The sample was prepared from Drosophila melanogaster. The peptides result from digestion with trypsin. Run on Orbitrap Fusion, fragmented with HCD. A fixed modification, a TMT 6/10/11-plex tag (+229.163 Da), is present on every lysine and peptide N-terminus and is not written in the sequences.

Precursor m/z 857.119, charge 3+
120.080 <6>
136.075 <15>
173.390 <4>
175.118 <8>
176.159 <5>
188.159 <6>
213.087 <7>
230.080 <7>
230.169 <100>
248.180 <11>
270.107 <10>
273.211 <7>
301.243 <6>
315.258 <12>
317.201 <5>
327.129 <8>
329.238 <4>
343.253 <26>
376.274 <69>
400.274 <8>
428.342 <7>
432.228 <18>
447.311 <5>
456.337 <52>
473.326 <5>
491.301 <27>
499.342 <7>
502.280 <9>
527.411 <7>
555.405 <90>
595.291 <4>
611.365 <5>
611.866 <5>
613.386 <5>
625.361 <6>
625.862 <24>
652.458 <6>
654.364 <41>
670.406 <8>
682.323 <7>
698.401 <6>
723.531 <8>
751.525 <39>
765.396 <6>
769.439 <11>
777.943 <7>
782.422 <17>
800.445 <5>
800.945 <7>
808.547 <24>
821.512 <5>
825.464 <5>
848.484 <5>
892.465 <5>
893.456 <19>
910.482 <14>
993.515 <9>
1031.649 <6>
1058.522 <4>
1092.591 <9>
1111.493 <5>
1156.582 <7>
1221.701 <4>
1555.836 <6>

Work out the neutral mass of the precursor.
Neutral mass: 2568.335 Da; formula: (m/z − 1.00728) × 3.

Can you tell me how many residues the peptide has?
Number of residues: 19.

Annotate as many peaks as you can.
230.17 [cleaved tag] | 555.41 [b3] | 376.27 [y1] | 456.34 [b2] | 654.36 [y3] | 751.53 [b5] | 491.30 [y2] | 343.25 [b1] | 808.55 [b6] | 893.46 [y5-NH3] | 782.42 [y4] | 136.08 [Y immonium] | 910.48 [y5] | 315.26 [a1] | 270.11 [int(GPD)] | 993.52 [y6-CH4SO] | 327.13 [int(GPDG)] | 723.53 [a5] | 527.41 [a3] | 428.34 [a2] | 1156.58 [y7-CH4SO] | 213.09 [int(PD)] | 765.40 [y4-NH3] | 652.46 [b4] | 892.47 [y5-H2O] | 1221.70 [b11]

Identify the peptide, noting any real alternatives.
#1 LIVPVGPDGGSQYM[Oxidation]QQYDK (prob. 99%)

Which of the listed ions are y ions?
y1, y2, y3, y4 and y5.

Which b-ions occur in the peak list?
b1, b2, b3, b4, b5, b6 and b11.

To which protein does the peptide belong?
Protein-L-isoaspartate(D-aspartate) O-methyltransferase (Pcmt, Q27869), residues 184 to 202; it is shared, with other genes numbering 1.

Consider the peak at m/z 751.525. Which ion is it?
The ion b5 accounts for m/z 751.525: the first 5 residues (LIVPV), charge 1+.